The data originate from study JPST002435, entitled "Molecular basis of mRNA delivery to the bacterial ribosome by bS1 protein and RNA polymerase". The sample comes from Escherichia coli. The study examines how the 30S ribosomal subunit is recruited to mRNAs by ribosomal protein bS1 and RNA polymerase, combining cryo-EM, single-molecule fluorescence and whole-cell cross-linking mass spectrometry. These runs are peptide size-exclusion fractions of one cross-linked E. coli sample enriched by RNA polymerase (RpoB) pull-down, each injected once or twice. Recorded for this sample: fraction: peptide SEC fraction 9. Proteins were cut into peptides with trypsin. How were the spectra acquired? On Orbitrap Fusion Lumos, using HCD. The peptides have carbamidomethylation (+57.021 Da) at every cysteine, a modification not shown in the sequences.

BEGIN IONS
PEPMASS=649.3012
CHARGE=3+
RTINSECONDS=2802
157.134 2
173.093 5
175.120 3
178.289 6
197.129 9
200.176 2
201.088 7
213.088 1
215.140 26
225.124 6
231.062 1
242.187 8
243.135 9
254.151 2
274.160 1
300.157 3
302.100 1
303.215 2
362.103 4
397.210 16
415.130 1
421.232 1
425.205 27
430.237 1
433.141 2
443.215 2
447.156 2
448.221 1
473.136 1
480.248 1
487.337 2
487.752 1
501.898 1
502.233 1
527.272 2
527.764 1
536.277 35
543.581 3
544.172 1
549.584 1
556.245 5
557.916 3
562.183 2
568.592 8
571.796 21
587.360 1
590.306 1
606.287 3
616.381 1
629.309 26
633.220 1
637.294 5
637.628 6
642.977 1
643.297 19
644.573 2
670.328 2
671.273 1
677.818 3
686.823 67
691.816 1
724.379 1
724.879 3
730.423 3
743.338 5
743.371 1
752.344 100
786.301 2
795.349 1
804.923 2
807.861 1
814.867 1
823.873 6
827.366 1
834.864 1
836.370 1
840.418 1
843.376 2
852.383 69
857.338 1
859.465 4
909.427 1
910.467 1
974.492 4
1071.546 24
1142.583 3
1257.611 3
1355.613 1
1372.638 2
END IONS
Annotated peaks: 173.093 -> GE[Methyl]-CO internal, 175.120 -> y1, 201.088 -> GE[Methyl] internal, 213.088 -> PD internal, 215.140 -> a2, 225.124 -> b2-H2O, 231.062 -> DD internal, 242.187 -> LK internal, 243.135 -> b2, 300.157 -> b3, 302.100 -> DDA internal, 303.215 -> y2, 362.103 -> MDD internal, 421.232 -> y7-H2O^2+, 425.205 -> b4-H2O, 430.237 -> y7^2+, 433.141 -> MDDA internal, 443.215 -> b4, 447.156 -> GE[Methyl]MD internal, 487.337 -> y4, 487.752 -> y8^2+, 527.272 -> y9-H2O^2+, 527.764 -> y9-NH3^2+, 536.277 -> y9^2+, 549.584 -> y14^3+, 556.245 -> b5-H2O, 568.592 -> y15^3+, 571.796 -> y10^2+, 606.287 -> y16^3+, 616.381 -> y5, 629.309 -> y11^2+, 643.297 -> prec-H2O^3+, 671.273 -> b6-H2O, 677.818 -> y12-H2O^2+, 686.823 -> y12^2+, 730.423 -> y6, 743.338 -> y13-H2O^2+, 752.344 -> y13^2+, 786.301 -> b7-H2O, 814.867 -> y14-H2O^2+, 823.873 -> y14^2+, 843.376 -> y15-H2O^2+, 852.383 -> y15^2+, 857.338 -> b8-H2O, 859.465 -> y7, 974.492 -> y8, 1071.546 -> y9, 1142.583 -> y10, 1257.611 -> y11, 1355.613 -> y12-NH3, 1372.638 -> y12
Sequence: ELGE[Methyl]MDDAPDENEALKR (90%)
Modifications: methylation on E4; Calculated monoisotopic mass: 1944.8735 Da; Explained intensity: 85%; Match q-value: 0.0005; Protein match: Lon protease (lon, P0A9M0); Species: Escherichia coli; Residues the ladder does not order: A14-L15